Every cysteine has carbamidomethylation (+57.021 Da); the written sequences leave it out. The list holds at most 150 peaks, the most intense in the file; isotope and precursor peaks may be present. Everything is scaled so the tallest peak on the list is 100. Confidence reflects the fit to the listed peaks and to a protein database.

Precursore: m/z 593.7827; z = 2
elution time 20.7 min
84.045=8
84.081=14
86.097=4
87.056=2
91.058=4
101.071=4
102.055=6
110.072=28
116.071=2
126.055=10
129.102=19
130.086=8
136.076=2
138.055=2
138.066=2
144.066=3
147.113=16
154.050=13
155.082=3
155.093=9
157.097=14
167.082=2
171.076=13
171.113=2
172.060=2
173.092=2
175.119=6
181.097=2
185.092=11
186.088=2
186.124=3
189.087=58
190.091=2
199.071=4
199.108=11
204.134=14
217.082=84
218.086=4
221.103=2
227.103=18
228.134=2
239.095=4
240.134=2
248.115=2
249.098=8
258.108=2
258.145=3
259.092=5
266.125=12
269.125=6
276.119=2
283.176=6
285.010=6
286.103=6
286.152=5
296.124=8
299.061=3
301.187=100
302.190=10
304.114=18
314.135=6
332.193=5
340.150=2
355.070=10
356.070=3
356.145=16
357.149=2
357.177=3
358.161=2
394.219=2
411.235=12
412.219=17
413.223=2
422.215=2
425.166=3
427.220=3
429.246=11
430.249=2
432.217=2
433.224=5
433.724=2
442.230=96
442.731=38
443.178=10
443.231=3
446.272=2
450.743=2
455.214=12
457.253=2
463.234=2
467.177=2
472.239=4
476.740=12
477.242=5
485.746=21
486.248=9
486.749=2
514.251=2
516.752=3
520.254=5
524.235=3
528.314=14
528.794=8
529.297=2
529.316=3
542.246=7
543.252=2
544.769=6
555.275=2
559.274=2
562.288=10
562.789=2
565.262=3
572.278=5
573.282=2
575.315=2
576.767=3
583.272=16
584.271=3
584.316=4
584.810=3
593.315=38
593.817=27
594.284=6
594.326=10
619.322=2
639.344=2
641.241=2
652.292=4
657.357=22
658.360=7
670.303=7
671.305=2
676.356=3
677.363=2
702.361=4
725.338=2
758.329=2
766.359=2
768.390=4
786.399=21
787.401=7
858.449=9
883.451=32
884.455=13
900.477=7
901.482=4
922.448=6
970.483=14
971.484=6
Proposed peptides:
1) SESPEEVQPGK, 0.99
Calculated monoisotopic mass: 1185.5513 Da
Error: -0.4 ppm
Matched intensity: 69%
Bond coverage: 9 of 10
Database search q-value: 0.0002
From protein: Hypoxia up-regulated protein 1 (HYOU1, A0A671VD86)
Location: 936-946
Taxon: Sparus aurata
Order not shown by the fragments: S1-E2
Peak labels:
84.05: E-18 immonium
84.08: K-17 immonium
101.07: Q immonium
102.06: E immonium
129.10: y1-18
130.09: y1-17
147.11: y1
155.08: internal PG
157.10: internal SP-28
167.08: internal SP-18
185.09: internal SP
186.12: y2-18
189.09: a2
190.09: a2 iso1
199.07: b2-18
199.11: internal PE-28
204.13: y2
217.08: b2
218.09: b2 iso1
227.10: internal PE
228.13: internal VQ
259.09: internal EE
276.12: a3
283.18: y3-18
286.10: b3-18
296.12: internal ESP-18
301.19: y3
302.19: y3 iso1
304.11: b3
314.14: internal ESP
340.15: internal EEV-18
356.15: internal PEE
357.15: internal PEE iso1
357.18: internal EVQ
358.16: internal EEV
411.24: y4-18
412.22: y4-17
413.22: y4-17 iso1
429.25: y4
430.25: y4 iso1
433.22: y8-18^2
433.72: y8-18^2 iso1
442.23: y8^2
442.73: y8^2 iso1
443.18: internal ESPE
443.23: y8^2 iso2
455.21: internal PEEV
476.74: y9-18^2
477.24: y9-18^2 iso1
485.75: y9^2
486.25: y9^2 iso1
486.75: y9^2 iso2
528.31: y5
529.32: y5 iso1
583.27: internal PEEVQ
584.27: internal PEEVQ iso1
639.34: y6-18
641.24: b6-18
657.36: y6
658.36: y6 iso1
768.39: y7-18
786.40: y7
787.40: y7 iso1
883.45: y8
884.46: y8 iso1
970.48: y9
971.48: y9 iso1

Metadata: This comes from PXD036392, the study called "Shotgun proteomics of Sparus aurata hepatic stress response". Sampled organism(s): Sparus aurata. Proteolytic enzyme: trypsin. Spectra were acquired on Q Exactive.